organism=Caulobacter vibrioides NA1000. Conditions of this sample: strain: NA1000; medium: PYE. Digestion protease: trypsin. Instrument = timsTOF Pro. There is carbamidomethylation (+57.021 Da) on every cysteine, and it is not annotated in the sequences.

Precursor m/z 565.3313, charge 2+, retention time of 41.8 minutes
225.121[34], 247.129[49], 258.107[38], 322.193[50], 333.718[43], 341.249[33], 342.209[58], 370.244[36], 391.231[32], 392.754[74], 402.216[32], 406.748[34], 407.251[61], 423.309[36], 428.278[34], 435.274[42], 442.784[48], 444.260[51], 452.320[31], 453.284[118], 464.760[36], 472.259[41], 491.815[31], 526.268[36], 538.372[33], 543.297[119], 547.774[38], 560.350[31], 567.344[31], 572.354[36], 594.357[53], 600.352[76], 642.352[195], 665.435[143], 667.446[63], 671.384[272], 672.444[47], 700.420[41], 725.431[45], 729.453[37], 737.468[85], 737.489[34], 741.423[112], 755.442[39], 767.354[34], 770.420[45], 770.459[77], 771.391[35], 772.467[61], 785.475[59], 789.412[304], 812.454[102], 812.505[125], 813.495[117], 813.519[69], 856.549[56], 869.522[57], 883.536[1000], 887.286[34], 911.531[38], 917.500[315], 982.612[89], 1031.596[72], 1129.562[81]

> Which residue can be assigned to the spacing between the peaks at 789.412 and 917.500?
Difference 128.088, in line with lysine (K) (residue mass 128.095).

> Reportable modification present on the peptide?
Modifications to report: none.

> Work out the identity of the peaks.
247.129 y2, 789.412 y8, 917.500 y9, 341.249 b3, 665.435 b7, 812.505 b8, 406.748 b8++, 883.536 b9, 982.612 b10, 491.815 b10++, 771.391 y8-H2O

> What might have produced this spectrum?
VLKPGGLFAVE [99%]

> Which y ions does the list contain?
y2, y8 and y9.